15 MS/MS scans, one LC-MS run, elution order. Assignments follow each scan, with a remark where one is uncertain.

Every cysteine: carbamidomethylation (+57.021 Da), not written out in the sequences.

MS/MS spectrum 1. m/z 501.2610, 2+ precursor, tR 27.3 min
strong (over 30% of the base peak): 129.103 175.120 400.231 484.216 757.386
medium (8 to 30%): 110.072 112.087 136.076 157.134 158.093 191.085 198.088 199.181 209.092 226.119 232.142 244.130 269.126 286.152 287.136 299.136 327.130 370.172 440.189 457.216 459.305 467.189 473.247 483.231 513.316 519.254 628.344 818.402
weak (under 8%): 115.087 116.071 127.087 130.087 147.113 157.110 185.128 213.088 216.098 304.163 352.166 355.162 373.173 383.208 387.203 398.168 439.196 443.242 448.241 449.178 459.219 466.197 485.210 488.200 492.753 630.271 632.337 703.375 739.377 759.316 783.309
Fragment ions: 112.087: immonium R-NH3 | 157.110: y1-H2O | 158.093: y1-NH3 | 175.120: y1 | 226.119: b2-H2O | 232.142: y2 | 244.130: b2 | 286.152: y3-NH3 | 355.162: b3-H2O | 373.173: b3 | 383.208: y4-NH3 | 400.231: y4 | 443.242: y8^2 | 488.200: b4 | 513.316: y5 | 628.344: y6 | 739.377: y7-H2O | 757.386: y7
Hits:
* DKEDLPAGR via the M+1 peak [very strong]

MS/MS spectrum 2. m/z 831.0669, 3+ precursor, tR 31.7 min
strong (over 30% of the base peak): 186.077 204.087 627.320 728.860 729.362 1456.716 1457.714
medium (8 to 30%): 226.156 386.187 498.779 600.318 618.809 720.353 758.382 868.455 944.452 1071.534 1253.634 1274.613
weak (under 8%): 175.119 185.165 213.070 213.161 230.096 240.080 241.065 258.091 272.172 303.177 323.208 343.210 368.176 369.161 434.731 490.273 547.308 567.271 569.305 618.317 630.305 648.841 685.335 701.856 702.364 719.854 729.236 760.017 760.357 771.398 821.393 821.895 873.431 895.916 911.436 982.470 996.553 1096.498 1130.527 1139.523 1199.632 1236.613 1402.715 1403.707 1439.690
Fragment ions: 175.119: y1 | 185.165: a2 | 213.161: b2 | 303.177: y3 | 434.731: y9-H2O^2 | 567.271: y11^2 | 758.382: y8 | 760.017: y22^3 | 760.357: y22^3 13C | 868.455: y9-H2O | 895.916: y17^2 | 944.452: y18^2 | 1130.527: y22-H2O^2 | 1139.523: y22^2
Hits:
* LVSSSEPPKSESECSKPVSGDAGR via the M+1 peak [moderate]

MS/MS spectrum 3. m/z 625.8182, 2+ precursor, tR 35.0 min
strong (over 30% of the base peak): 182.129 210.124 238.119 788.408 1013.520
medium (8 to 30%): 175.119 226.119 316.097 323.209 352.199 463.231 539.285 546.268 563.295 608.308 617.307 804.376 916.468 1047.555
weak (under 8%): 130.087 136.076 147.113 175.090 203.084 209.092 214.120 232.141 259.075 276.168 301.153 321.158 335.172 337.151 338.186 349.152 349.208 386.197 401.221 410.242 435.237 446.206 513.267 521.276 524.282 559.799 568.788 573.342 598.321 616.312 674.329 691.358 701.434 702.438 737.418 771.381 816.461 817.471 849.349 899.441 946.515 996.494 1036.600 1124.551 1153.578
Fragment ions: 175.090: a2 | 175.119: y1 | 203.084: b2 | 232.141: y2 | 573.342: y5 | 616.312: precursor-NH3^2 | 701.434: y6 | 702.438: y6 13C | 816.461: y7 | 817.471: y7 13C
Hits:
* MATEDKEIVGR via the M+2 peak [weak]

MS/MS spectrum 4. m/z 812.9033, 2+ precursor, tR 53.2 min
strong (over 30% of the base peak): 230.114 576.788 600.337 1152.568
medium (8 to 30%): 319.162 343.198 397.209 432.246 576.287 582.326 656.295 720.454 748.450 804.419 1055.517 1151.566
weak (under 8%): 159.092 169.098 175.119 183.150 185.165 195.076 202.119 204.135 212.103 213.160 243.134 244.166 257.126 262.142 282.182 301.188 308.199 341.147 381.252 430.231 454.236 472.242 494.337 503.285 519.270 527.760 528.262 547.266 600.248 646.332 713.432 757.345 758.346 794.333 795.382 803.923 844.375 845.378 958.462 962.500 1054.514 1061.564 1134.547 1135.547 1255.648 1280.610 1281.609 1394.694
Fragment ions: 175.119: y1 | 202.119: a2 | 212.103: b2-H2O | 230.114: b2 | 308.199: int PPI | 343.198: b3 | 454.236: b4-H2O | 472.242: b4 | 527.760: y9^2 | 528.262: y9^2 13C | 576.287: y10^2 | 576.788: y10^2 13C | 656.295: y5 | 757.345: y6 | 758.346: y6 13C | 844.375: y7 | 845.378: y7 13C | 1054.514: y9 | 1055.517: y9 13C | 1134.547: y10-NH3 | 1135.547: y10-NH3 13C | 1151.566: y10 | 1152.568: y10 13C | 1280.610: y11 | 1281.609: y11 13C
Hits:
* TQLEPPISTPHCSR via the M+2 peak [very strong]

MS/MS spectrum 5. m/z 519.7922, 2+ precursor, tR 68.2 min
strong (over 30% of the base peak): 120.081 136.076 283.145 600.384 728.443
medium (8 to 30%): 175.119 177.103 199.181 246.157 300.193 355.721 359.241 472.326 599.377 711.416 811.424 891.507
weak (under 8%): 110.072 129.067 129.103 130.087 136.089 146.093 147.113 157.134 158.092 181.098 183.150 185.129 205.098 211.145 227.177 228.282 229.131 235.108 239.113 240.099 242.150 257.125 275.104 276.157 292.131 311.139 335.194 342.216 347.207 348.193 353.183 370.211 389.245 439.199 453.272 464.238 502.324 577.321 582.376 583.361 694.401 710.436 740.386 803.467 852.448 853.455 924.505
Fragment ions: 120.081: immonium F | 136.076: immonium Y | 157.134: int LA-CO | 158.092: y1-NH3 | 175.119: y1 | 185.129: int LA | 199.181: int LL-CO | 227.177: int LL | 229.131: y2-NH3 | 242.150: int QL | 246.157: y2 | 257.125: int QQ | 283.145: a2 | 292.131: int YQ | 311.139: b2 | 342.216: y3-NH3 | 359.241: y3 | 370.211: int QQL | 439.199: b3 | 472.326: y4 | 583.361: y5-NH3 | 600.384: y5 | 711.416: y6-NH3 | 728.443: y6 | 891.507: y7
Hits:
* FYQQLLAR [very strong]

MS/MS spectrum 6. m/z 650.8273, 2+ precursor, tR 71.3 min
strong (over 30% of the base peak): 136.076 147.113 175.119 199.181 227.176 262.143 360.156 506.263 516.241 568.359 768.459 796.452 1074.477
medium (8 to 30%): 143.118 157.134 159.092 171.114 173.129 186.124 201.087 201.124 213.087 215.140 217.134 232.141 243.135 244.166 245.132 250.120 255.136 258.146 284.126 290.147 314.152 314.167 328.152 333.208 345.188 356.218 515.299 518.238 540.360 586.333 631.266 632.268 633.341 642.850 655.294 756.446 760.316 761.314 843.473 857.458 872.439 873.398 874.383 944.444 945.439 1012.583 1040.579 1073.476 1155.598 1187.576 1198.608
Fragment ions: 175.119: y1 | 199.181: a2 | 227.176: b2 | 290.147: y2 | 356.218: b3 | 516.241: y4 | 631.266: y5 | 632.268: y5 13C | 760.316: y6 | 761.314: y6 13C | 873.398: y7 | 944.444: y8 | 945.439: y8 13C | 1073.476: y9 | 1074.477: y9 13C
Hits:
* ILEALEDPEDR via the M+1 peak [very strong]

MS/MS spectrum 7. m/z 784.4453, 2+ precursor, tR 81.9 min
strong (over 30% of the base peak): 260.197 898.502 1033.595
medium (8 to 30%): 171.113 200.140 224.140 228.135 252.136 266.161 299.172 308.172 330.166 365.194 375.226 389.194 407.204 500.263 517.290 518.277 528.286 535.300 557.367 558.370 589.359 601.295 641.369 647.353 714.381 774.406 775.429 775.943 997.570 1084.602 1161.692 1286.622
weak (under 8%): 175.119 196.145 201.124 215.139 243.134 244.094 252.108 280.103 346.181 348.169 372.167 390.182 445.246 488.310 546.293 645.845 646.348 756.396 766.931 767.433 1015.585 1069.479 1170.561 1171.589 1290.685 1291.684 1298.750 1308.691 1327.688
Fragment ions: 201.124: int TV | 215.139: int TI | 252.108: int NH | 252.136: b2-H2O | 260.197: y2 | 266.161: int HK | 330.166: int TID | 375.226: y3 | 389.194: b3-H2O | 390.182: b3-NH3 | 407.204: b3 | 445.246: int PFTV | 488.310: y4 | 518.277: b4-NH3 | 535.300: b4 | 546.293: int PFTVT | 589.359: y5 | 641.369: y11-NH3^2 | 645.845: b11-H2O^2 | 646.348: b11-H2O^2 13C | 1015.585: y9-H2O | 1033.595: y9 | 1161.692: y10 | 1290.685: b11-H2O | 1291.684: b11-H2O 13C | 1298.750: y11 | 1308.691: b11
Hits:
* (ac)-LNHKPFTVTIDIK [moderate]

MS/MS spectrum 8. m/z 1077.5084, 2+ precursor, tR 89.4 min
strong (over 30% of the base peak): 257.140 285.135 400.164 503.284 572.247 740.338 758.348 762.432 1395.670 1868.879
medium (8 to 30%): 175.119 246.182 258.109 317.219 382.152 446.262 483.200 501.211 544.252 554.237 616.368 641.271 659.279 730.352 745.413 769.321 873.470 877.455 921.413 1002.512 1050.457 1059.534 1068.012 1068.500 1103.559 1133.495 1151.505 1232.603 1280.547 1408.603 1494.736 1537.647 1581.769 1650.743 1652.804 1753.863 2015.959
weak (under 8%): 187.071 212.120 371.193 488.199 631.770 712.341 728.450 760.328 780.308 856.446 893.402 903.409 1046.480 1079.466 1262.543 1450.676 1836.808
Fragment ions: 187.071: int GE | 246.182: y2 | 257.140: a2 | 258.109: int EQ | 285.135: b2 | 317.219: y3 | 371.193: int QEI | 382.152: b3-H2O | 400.164: b3 | 446.262: y4 | 483.200: b4-H2O | 488.199: int ETEQ | 501.211: b4 | 503.284: y5 | 544.252: a5 | 554.237: b5-H2O | 572.247: b5 | 616.368: y6 | 631.770: b11-H2O^2 | 641.271: b6-H2O | 659.279: b6 | 730.352: a7 | 740.338: b7-H2O | 745.413: y7 | 758.348: b7 | 760.328: b13-H2O^2 | 769.321: b13^2 | 856.446: y8-NH3 | 873.470: y8 | 903.409: b8-H2O | 921.413: b8 | 1002.512: y9 | 1050.457: b9 | 1068.012: precursor-H2O^2 | 1068.500: precursor-NH3^2 | 1103.559: y10 | 1133.495: b10-H2O | 1151.505: b10 | 1232.603: y11 | 1262.543: b11-H2O | 1280.547: b11 | 1395.670: y12 | 1408.603: b12 | 1494.736: y13 | 1537.647: b13 | 1581.769: y14 | 1650.743: b14 | 1652.804: y15 | 1753.863: y16 | 1836.808: b16 | 1868.879: y17 | 2015.959: y18
Hits:
* HFDTASVYETEQEIGEAVK via the M+1 peak [very strong]

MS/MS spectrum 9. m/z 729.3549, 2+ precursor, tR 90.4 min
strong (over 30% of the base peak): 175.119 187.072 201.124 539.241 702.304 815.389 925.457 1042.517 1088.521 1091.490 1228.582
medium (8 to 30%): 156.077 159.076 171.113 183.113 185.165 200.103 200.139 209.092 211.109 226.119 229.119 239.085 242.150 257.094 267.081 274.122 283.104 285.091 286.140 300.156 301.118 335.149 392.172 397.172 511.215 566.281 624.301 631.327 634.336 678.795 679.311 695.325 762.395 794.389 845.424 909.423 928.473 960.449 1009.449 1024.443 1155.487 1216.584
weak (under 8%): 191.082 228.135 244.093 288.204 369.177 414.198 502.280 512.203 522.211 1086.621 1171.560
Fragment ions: 159.076: int GE-CO | 175.119: y1 | 187.072: int GE | 200.139: int NI-CO | 201.124: a2 | 211.109: b2-H2O | 228.135: int NI | 229.119: b2 | 244.093: int EN | 283.104: int GEN-H2O | 286.140: b3 | 301.118: int GEN | 335.149: y2 | 392.172: y3 | 397.172: b4-H2O | 414.198: int GENI | 511.215: b5-H2O | 512.203: b5-NH3 | 522.211: y4-NH3 | 539.241: y4 | 624.301: b6-H2O | 702.304: y5 | 815.389: y6 | 928.473: y7 | 1042.517: y8 | 1171.560: y9 | 1228.582: y10
Hits:
* EVGENILYFGCR via the M+1 peak [very strong]

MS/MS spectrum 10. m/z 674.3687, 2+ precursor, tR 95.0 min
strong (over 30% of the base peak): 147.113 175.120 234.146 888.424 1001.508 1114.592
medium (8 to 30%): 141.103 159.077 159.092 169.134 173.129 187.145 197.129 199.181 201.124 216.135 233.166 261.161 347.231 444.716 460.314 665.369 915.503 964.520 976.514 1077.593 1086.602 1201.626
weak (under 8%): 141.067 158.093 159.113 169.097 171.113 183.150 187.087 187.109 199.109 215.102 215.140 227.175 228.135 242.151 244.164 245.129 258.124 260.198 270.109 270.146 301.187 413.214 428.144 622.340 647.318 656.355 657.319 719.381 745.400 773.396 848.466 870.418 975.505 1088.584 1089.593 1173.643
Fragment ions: 147.113: y1 | 173.129: int IS-CO | 187.109: int VD-CO | 199.181: int LI-CO | 201.124: int IS | 215.102: int VD | 216.135: y2-H2O | 227.175: int LI | 234.146: y2 | 347.231: y3 | 413.214: b3 | 444.716: b7^2 | 460.314: y4 | 665.369: precursor-H2O^2 | 745.400: a6 | 773.396: b6 | 870.418: b7-H2O | 888.424: b7 | 1001.508: b8 | 1086.602: a9 | 1114.592: b9 | 1201.626: b10
Hits:
* (ac)-VRDNFVDLISK [moderate]

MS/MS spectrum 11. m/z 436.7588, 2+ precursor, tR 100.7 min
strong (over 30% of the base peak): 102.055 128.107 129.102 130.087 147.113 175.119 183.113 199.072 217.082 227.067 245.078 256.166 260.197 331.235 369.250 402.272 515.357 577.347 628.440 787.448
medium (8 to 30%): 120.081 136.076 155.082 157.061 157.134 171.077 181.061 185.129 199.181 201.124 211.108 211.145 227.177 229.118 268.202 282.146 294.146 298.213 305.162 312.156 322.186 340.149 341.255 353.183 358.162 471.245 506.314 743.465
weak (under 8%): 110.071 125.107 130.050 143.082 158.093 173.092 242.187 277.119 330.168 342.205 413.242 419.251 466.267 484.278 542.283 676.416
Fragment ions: 102.055: a1 | 129.102: y1-H2O | 130.050: b1 | 130.087: y1-NH3 | 143.082: int AA | 147.113: y1 | 157.134: int LA-CO | 185.129: int LA | 199.181: int LL-CO | 201.124: int DL-CO | 217.082: a2 | 227.067: b2-H2O | 227.177: int LL | 229.118: int DL | 242.187: y2-H2O | 245.078: b2 | 256.166: int LAA | 260.197: y2 | 298.213: int LLA | 330.168: a3 | 331.235: y3 | 340.149: b3-H2O | 342.205: int DLL | 358.162: b3 | 369.250: int LLAA | 402.272: y4 | 413.242: int DLLA | 471.245: b4 | 515.357: y5 | 542.283: b5 | 628.440: y6 | 743.465: y7
Hits:
* (ac)-SDLLAALK [strong]

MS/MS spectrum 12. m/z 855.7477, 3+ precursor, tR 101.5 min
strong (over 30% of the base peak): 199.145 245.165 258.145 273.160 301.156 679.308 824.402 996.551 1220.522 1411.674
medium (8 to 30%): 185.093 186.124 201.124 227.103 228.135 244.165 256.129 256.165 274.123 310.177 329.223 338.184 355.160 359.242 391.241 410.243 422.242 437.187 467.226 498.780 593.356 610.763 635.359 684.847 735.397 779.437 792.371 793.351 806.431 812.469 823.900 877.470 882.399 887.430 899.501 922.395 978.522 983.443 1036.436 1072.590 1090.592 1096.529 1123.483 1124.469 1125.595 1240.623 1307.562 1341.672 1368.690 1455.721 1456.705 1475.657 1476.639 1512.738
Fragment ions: 256.129: int PAS | 258.145: int VGT | 301.156: b2-NH3 | 338.184: y2 | 467.226: y3 | 610.763: y10^2 | 635.359: b5 | 679.308: y5 | 793.351: y6 | 922.395: y7 | 1036.436: y8 | 1072.590: b10-H2O | 1090.592: b10 | 1220.522: y10 | 1307.562: y11 | 1475.657: y13
Hits:
* (ac)-KFFGLPVGTTPASPSNENPDEYR [weak]
* K(ac)FFGLPVGTTPASPSNENPDEYR [very weak]
These differ only in where the modification sits.

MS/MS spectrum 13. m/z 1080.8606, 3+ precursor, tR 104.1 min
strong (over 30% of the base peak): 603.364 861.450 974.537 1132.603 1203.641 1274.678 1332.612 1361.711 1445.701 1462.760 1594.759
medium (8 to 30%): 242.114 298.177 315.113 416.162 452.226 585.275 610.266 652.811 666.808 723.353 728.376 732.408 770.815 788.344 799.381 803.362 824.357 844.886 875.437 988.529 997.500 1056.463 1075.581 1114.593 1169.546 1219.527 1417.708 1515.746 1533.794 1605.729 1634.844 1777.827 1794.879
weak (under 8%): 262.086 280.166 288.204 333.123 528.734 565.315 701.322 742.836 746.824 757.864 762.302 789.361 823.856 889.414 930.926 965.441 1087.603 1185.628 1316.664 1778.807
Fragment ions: 262.086: int CT | 280.166: b3-H2O | 288.204: y2 | 298.177: b3 | 315.113: int CTA-H2O | 333.123: int CTA | 585.275: b11^2 | 603.364: y5 | 666.808: b12^2 | 723.353: b13^2 | 732.408: y6 | 803.362: b14^2 | 844.886: b15-H2O^2 | 861.450: y7 | 889.414: b16^2 | 930.926: b17-H2O^2 | 974.537: y8 | 997.500: b9 | 1075.581: y9 | 1114.593: y10-H2O | 1132.603: y10 | 1169.546: b11 | 1185.628: y11-H2O | 1203.641: y11 | 1274.678: y12 | 1332.612: b12 | 1361.711: y13 | 1417.708: a13 | 1445.701: b13 | 1462.760: y14 | 1533.794: y15 | 1605.729: b14 | 1634.844: y16 | 1777.827: b16 | 1794.879: y17
Hits:
* IPSIAERDDGDYICTATSAAGTIEEPFAIR via the M+1 peak [very strong]

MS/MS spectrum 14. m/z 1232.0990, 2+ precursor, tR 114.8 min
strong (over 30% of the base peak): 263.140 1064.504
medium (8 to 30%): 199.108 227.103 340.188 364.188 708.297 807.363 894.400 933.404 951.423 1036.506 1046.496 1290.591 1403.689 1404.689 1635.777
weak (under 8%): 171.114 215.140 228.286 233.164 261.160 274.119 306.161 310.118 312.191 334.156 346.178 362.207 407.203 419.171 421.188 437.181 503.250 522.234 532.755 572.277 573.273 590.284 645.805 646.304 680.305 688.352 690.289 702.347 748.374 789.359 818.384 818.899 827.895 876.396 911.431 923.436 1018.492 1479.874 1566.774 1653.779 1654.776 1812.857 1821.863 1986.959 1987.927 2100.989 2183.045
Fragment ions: 171.114: int GL | 199.108: int TP | 215.140: int IT | 227.103: int PE | 233.164: int FI-CO | 261.160: int FI | 263.140: y2 | 274.119: int SW | 306.161: int WF-CO | 310.118: int GHD | 312.191: int ITP | 334.156: int WF | 340.188: int LPE | 346.178: y3-H2O | 362.207: int FIT | 364.188: y3 | 407.203: b4 | 419.171: int YSW-H2O | 421.188: int SWF | 437.181: int YSW | 503.250: int PEIY | 522.234: b5 | 532.755: b11^2 | 572.277: b12-H2O^2 | 590.284: int PEIYS | 645.805: b13^2 | 646.304: b13^2 13C | 680.305: a7 | 690.289: b7-H2O | 702.347: b14^2 | 708.297: b7 | 789.359: b8-H2O | 807.363: b8 | 818.384: b16-H2O^2 | 876.396: b9-H2O | 894.400: b9 | 911.431: b17-H2O^2 | 933.404: b10-H2O | 951.423: b10 | 1036.506: a11 | 1046.496: b11-H2O | 1064.504: b11 | 1290.591: b13 | 1403.689: b14 | 1404.689: b14 13C | 1566.774: b15 | 1635.777: b16-H2O | 1653.779: b16 | 1654.776: b16 13C | 1821.863: b17-H2O | 1986.959: b18 | 2183.045: b20-H2O
Hits:
* (ac)-AVGHDGEVSGLPEIYSWFITPF [weak]

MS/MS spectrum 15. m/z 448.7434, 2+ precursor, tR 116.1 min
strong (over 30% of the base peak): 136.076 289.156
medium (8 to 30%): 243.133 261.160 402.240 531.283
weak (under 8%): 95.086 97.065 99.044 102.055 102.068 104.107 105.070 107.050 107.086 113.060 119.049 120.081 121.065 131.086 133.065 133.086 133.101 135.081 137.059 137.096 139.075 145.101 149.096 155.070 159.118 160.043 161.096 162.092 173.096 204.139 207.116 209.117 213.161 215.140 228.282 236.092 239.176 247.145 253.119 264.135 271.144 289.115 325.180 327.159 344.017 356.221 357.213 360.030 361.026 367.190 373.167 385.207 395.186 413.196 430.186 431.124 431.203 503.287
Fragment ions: 102.055: immonium E | 120.081: immonium F | 136.076: immonium Y | 162.092: a1 | 213.161: int VI | 215.140: int IE-CO | 243.133: int IE | 253.119: y2 | 261.160: a2 | 271.144: b2-H2O | 289.156: b2 | 356.221: int IEI | 402.240: b3 | 503.287: a4 | 531.283: b4
Hits:
* (ac)-FVIEIYA [strong]

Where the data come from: The sample under study is from Bombyx mori. Sample details: material: whole animal; time: pupa, day 3 post-pupation; stage: pupa. enzyme=trypsin. Spectra from Orbitrap Exploris 480, fragmentation method HCD.